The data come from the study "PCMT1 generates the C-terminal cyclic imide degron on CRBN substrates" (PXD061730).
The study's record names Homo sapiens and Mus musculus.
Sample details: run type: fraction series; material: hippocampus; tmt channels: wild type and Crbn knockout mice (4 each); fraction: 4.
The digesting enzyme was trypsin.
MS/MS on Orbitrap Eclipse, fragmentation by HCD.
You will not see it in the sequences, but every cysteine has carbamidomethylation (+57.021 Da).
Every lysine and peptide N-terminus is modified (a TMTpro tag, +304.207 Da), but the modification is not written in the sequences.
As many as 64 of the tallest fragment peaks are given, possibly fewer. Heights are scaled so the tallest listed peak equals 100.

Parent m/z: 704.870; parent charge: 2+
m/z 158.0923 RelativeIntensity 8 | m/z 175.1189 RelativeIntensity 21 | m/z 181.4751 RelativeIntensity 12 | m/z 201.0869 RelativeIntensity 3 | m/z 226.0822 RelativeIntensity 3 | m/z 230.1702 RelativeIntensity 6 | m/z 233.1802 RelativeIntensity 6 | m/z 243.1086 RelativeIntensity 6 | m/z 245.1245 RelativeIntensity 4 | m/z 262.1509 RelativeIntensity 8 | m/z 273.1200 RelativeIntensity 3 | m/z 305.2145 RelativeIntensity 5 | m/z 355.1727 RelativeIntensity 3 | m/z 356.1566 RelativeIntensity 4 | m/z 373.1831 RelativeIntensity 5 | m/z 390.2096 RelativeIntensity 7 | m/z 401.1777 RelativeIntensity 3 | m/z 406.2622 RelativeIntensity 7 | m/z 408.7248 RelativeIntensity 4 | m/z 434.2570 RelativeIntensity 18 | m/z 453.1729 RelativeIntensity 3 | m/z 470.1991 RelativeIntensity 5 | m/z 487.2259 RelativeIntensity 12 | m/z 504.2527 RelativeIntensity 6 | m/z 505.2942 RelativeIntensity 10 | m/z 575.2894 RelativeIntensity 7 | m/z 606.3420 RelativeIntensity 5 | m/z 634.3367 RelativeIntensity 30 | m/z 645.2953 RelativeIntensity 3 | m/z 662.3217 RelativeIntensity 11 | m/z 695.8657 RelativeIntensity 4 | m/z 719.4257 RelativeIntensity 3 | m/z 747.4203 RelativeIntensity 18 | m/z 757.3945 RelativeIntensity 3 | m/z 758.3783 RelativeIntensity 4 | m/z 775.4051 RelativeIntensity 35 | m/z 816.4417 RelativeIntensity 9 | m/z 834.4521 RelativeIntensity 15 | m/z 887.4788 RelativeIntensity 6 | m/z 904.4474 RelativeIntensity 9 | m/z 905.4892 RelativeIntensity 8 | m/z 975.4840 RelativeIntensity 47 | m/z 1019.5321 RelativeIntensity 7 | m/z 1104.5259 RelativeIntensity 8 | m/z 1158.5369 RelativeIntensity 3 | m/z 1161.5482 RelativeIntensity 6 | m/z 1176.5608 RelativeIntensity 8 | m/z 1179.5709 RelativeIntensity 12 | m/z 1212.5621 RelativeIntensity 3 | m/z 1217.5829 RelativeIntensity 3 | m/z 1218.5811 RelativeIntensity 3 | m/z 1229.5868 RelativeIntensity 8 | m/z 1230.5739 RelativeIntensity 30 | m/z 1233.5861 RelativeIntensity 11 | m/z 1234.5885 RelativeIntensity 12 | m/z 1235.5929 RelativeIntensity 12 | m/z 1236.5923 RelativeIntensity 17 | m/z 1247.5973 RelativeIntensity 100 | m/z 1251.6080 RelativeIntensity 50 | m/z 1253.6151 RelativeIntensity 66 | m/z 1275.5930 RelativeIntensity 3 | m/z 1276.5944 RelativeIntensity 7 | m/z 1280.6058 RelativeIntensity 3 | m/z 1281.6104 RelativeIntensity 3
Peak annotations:
y1-NH3: 158.0923
y1: 175.1189
internal-AE: 201.0869
internal-NQ: 243.1086
y2-NH3: 245.1245
y2: 262.1509
internal-SAN: 273.1200
tag ion: 305.2145
y3-NH3: 373.1831
y3: 390.2096
internal-SANQ: 401.1777
a1: 406.2622
b1: 434.2570
y4-NH3: 487.2259
y4: 504.2527
b2: 505.2942
y5: 575.2894
a3: 606.3420
b3: 634.3367
y6-NH3: 645.2953
y6: 662.3217
parent-H2O++: 695.8657
a4: 719.4257
b4: 747.4203
y7-H2O: 757.3945
y7-NH3: 758.3783
y7: 775.4051
b5-H2O: 816.4417
b5: 834.4521
b6-H2O: 887.4788
y8: 904.4474
b6: 905.4892
y9: 975.4840
b7: 1019.5321
Leading candidate: EAELSANQSR
Confidence in the match: 99%
Modified residues: only the fixed ones
Molecular formula: C51[13C]7H98N16[15N]2O22
Explained intensity: 46%
Termini: one end was not made by the enzyme
Order not fixed by the main ion series: none